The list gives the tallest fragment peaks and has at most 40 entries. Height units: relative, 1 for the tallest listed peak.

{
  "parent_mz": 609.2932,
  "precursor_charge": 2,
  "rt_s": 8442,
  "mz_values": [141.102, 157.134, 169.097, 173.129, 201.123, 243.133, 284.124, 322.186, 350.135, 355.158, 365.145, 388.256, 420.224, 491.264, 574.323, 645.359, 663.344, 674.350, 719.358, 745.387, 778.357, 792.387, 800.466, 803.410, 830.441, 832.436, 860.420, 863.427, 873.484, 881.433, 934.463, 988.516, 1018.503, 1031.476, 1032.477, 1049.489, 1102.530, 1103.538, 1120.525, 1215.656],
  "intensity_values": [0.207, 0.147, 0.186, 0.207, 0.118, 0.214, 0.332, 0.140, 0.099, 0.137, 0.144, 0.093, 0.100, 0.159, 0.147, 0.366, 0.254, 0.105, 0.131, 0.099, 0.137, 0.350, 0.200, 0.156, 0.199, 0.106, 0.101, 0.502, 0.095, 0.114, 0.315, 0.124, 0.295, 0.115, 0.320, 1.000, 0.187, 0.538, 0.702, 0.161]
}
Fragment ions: 420.224 is y3+; 491.264 is y4+; 663.344 is y6+; 792.387 is y7+; 863.427 is y8+; 934.463 is y9+; 1049.489 is y10+; 1120.525 is y11+; 169.097 is b2+; 284.124 is b3+; 355.158 is b4+; 1031.476 is y10-H2O+; 141.102 is a2+
Leading candidate: PADAAETAASWK
Confidence: confident, 99%
Formula: C53H80N14O19; Precursor mass error: -0.5 ppm; Matched intensity: 48%; Bonds covered: 8 of 11; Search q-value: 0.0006; Order not fixed by the main ion series: T7-A8, S10-K12

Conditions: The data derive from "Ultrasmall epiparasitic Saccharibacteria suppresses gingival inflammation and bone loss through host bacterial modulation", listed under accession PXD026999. The sample under study is from Schaalia odontolytica. Cells grown 24 h in BHI; SDS boiling, freeze-thaw and washes to purify cell walls; mutanolysin release of cell wall proteins; FASP trypsin digestion; C18 cleanup; nanoLC-MS/MS on Orbitrap Fusion. The sample: material: cell wall; medium: brain heart infusion (BHI) broth; time: 24 h growth; extract: mutanolysin-released cell wall proteins. Peptides were produced with trypsin as the protease. What were the spectra measured on? Orbitrap Fusion.